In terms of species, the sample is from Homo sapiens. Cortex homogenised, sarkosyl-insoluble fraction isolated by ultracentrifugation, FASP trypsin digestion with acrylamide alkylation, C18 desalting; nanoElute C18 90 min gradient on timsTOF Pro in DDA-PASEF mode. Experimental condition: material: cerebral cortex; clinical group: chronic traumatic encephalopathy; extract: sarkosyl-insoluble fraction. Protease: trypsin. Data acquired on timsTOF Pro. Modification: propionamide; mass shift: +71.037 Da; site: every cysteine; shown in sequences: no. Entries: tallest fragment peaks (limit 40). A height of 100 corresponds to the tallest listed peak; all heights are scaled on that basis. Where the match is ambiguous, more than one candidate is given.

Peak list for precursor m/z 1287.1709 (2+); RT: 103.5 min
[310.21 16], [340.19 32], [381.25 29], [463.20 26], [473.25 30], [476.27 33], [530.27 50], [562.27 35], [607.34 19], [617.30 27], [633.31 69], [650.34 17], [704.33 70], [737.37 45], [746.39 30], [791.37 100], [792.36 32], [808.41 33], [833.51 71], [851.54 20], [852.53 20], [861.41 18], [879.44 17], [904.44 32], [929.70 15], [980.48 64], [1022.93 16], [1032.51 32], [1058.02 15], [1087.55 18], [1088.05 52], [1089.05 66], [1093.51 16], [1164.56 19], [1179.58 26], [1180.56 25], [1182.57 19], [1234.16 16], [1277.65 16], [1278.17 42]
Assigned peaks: 473.25: y_4 | 530.27: y_5 +G | 617.30: y_6 +S | 704.33: y_7 +S | 791.37: y_8 +S | 904.44: y_9 +L | 1032.51: y_10 +Q | 1179.58: y_11 +F | 861.41: y_15^2+ | 1087.55: y_19^2+ | 310.21: b_3-H2O | 381.25: b_4-H2O | 607.34: b_6-H2O | 833.51: b_8-H2O | 1277.65: prec-H2O^2+ | 1278.17: prec-NH3^2+ | 340.19: int PEL | 1088.05: y_19^2+ M+1
First choice: LLTAPELILDQWFQLSSSGPNSR via the M+1 peak (uncertain); LLTAPELILDQ(+0.98)WFQLSSSGPNSR (outside chance)
A deamidated peptide is hard to tell from a heavier isotope of the unmodified one.
Protein match: Extended synaptotagmin-1 (ESYT1, Q9BSJ8)
Precursor neutral mass: 2572.327 Da (M+1 peak)